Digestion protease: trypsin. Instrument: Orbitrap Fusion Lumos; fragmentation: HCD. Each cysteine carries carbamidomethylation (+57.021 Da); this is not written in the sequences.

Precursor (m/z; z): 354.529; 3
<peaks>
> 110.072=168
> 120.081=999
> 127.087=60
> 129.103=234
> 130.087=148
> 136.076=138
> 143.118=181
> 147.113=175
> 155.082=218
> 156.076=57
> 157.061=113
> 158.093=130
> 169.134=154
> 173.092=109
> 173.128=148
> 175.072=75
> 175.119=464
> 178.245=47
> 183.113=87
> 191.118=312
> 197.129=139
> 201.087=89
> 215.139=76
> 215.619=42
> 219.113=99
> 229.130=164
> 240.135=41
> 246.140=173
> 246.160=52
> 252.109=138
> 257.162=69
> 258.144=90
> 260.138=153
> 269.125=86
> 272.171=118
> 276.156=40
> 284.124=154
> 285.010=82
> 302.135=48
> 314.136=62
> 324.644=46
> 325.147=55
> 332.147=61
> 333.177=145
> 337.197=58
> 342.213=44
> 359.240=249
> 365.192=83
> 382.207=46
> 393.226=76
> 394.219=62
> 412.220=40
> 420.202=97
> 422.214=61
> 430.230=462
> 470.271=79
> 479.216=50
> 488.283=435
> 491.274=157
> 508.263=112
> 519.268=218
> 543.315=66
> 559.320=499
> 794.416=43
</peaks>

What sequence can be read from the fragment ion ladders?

The neutral mass is 1060.565 Da for the 3+ precursor at m/z 354.529.

y ions, from the C-terminus, starting at water plus a proton (19.018):
y1 147.113: +128.095 = K
y2 276.156: +129.043 = E
y3 333.177: +57.021 = G
y4 430.230: +97.053 = P
y5 543.315: +113.085 = L/I
y ion 794.416: +251.101 = a gap that fits H + N (order open)
From the end of the y ladder to the whole peptide (MH+): 267.16 = a gap of unknown composition

Reading from the N-terminal end, the b series starts at a proton (1.007):
b2 155.082: +154.075 = a gap that fits G + P (order open)
b ion 382.207: +227.125 = a gap that fits A + R, or L/I + N, or Q + V (order open)
b ion 519.268: +137.061 = H

b 155.082 plus y 794.416 differs from the neutral mass plus two protons by 113.08 = L/I
b 382.207 plus y 794.416 differs from the neutral mass plus two protons by 114.04 = a gap consistent with N, or G + G

Combined: {154.075}L{114.04}HLPGEK. These steps give only the mass of each gap. Read L as L or I.

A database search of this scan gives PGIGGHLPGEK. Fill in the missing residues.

The gap of 154.075 is PG, calculated 154.074.
The gap of 114.04 is GG, calculated 114.043.
Its calculated mass is 1060.567 Da, and the precursor gives 1060.565.

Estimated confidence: 99%
Fragment annotation: 110.072 [imm(H)], 127.087 [a2], 129.103 [y1-H2O], 130.087 [y1-NH3], 147.113 [y1], 155.082 [b2], 215.619 [y4 2+], 252.109 [int(GGH)], 258.144 [y2-H2O], 260.138 [b6 2+], 276.156 [y2], 284.124 [int(PGE)], 333.177 [y3], 365.192 [int(IGGH)], 382.207 [b5], 412.220 [y4-H2O], 430.230 [y4], 491.274 [a6], 519.268 [b6], 543.315 [y5], 794.416 [y8]